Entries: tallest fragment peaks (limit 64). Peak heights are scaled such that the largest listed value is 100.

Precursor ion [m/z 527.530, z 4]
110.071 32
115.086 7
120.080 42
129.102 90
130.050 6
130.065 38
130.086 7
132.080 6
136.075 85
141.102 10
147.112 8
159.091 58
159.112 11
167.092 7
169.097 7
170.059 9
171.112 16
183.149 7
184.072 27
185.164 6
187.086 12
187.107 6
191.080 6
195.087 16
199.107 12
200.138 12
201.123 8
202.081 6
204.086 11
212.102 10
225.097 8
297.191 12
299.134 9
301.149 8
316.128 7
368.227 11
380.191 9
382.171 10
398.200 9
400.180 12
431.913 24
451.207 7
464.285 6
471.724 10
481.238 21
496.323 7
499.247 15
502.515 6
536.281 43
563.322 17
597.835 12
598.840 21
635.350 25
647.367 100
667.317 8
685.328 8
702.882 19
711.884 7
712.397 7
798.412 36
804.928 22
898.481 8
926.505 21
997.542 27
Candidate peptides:
1) TPNSVWEPAKAKYVFRDV: 99%
Backbone bonds with an ion: 12 of 17
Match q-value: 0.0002
Protein match: Complement C1s subcomponent (C1S, P09871)
Species: Homo sapiens
What each peak is: 536.281 -> y4, 635.350 -> y5, 798.412 -> y6, 926.505 -> y7, 997.542 -> y8, 563.322 -> y9^2+, 598.840 -> y10^2+, 647.367 -> y11^2+, 431.913 -> y11^3+, 711.884 -> y12^2+, 804.928 -> y13^2+, 199.107 -> b2, 400.180 -> b4, 499.247 -> b5, 685.328 -> b6, 702.882 -> y12-H2O^2+, 382.171 -> b4-H2O, 481.238 -> b5-H2O, 667.317 -> b6-H2O, 171.112 -> a2, 141.102 -> int(PA-CO), 159.112 -> int(SV-CO), 169.097 -> int(PA), 184.072 -> int(NS-H2O), 187.107 -> int(SV), 200.138 -> int(AK), 202.081 -> int(NS), 212.102 -> int(PN), 297.191 -> int(PAK), 299.134 -> int(PNS), 301.149 -> int(NSV), 316.128 -> int(WE), 368.227 -> int(PAKA), 398.200 -> int(PNSV), 496.323 -> int(PAKAK), 120.080 -> imm F, 136.075 -> imm Y, 159.091 -> imm W

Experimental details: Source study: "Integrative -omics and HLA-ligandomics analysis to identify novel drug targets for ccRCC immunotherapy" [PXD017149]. The sample is from Homo sapiens. Experimental condition: material: tumor tissue; clinical group: clear cell renal cell carcinoma; extract: HLA class II peptides (Tü39 and L243 immunoprecipitation). The peptides were measured without protease digestion. Setup: LTQ Orbitrap, HCD.